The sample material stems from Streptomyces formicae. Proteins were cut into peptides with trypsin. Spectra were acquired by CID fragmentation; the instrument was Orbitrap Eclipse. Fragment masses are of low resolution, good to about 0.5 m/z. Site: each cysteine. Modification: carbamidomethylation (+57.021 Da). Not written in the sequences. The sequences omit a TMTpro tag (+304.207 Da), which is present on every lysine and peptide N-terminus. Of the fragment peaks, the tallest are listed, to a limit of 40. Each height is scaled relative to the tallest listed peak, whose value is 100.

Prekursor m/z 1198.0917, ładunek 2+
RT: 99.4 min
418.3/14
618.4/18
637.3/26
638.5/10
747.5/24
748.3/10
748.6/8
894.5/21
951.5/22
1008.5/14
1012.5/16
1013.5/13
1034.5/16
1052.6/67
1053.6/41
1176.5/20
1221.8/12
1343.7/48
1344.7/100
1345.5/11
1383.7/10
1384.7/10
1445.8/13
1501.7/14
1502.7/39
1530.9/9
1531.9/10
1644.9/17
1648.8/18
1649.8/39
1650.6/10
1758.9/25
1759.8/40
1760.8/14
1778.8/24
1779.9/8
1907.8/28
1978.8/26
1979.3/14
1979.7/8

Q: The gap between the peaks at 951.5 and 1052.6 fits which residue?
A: Taking the difference yields 101.1, in agreement with threonine (T), residue mass 101.0.

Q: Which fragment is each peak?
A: 637.3: y5, 1012.5: y8 +FID, 1343.7: y11 +PAY, 1501.7: y13 +GT, 1648.8: y14 +F, 418.3: b1 +L, 618.4: b3 +AE, 747.5: b4 +E, 894.5: b5 +F, 951.5: b6 +G, 1052.6: b7 +T, 1383.7: b10 +PAY, 1530.9: b11 +F, 1758.9: b13 +ID, 1759.8: y15-H2O, 1034.5: b7-H2O, 638.5: y5 isotope, 748.3: b4 isotope, 1053.6: b7 isotope, 1384.7: b10 isotope, 1531.9: b11 isotope

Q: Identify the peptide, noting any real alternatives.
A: LAEEFGTPAYFIDEADFR
Confidence: near certain, 99%